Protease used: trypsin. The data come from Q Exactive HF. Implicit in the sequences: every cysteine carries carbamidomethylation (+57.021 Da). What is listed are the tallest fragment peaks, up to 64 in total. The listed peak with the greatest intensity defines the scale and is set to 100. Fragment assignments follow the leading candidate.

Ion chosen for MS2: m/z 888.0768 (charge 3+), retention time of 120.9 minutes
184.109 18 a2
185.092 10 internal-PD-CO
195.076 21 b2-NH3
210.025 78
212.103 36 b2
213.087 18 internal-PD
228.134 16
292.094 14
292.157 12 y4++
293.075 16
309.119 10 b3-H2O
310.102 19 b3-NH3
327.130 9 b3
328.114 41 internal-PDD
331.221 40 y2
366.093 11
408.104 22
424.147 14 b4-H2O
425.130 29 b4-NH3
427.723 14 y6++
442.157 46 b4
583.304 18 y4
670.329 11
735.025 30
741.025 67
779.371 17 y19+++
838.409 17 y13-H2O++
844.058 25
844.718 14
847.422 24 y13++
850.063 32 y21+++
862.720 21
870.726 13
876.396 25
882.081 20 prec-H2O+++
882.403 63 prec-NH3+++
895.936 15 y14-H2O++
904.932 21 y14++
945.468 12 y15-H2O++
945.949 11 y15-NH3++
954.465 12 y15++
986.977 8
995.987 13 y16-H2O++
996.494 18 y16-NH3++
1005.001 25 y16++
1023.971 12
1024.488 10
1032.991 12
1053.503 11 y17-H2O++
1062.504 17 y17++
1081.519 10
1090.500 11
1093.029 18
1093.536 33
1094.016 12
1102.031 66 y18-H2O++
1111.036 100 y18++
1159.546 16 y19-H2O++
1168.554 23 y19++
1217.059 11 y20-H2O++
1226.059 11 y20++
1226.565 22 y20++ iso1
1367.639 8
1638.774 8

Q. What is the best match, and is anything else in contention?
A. NPDDPDTVDVIMHMLDRDHDRR
Assignment confidence: confident